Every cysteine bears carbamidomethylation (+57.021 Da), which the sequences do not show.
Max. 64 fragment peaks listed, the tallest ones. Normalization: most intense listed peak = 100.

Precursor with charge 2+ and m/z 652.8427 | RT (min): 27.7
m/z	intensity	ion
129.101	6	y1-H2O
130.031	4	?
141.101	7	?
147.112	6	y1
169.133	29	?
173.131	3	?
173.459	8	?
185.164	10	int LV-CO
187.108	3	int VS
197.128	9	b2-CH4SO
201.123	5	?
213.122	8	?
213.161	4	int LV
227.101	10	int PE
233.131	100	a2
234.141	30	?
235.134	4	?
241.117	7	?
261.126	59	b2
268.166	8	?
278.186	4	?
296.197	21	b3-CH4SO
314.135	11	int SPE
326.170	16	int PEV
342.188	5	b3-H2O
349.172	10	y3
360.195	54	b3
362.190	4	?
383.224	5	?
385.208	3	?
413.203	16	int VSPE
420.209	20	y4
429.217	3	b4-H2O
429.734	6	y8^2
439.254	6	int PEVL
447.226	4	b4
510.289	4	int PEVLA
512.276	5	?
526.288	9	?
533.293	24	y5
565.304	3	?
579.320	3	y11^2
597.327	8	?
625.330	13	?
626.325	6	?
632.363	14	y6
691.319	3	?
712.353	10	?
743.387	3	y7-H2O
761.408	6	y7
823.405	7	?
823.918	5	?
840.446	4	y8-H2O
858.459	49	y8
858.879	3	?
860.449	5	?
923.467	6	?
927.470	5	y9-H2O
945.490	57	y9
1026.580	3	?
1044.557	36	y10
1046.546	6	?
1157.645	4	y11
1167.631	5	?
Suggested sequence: M[Oxidation]LVSPEVLADSK
Conf.: 99%
Mods: oxidation on M1 | Backbone bonds with an ion: 10 of 11 | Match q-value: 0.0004 | Source protein: Peptide chain release factor 1 (prfA, Q8R5W0) | Residues: 26-37 | Taxon: Fusobacterium nucleatum | Residues whose order the peaks leave open: D10-S11

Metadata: The sample was obtained from Fusobacterium nucleatum subsp. nucleatum ATCC 23726. Experimental condition: strain: ATCC 23726. The digest was prepared with trypsin. The mass spectrometer used was Orbitrap Fusion, with HCD as the fragmentation method.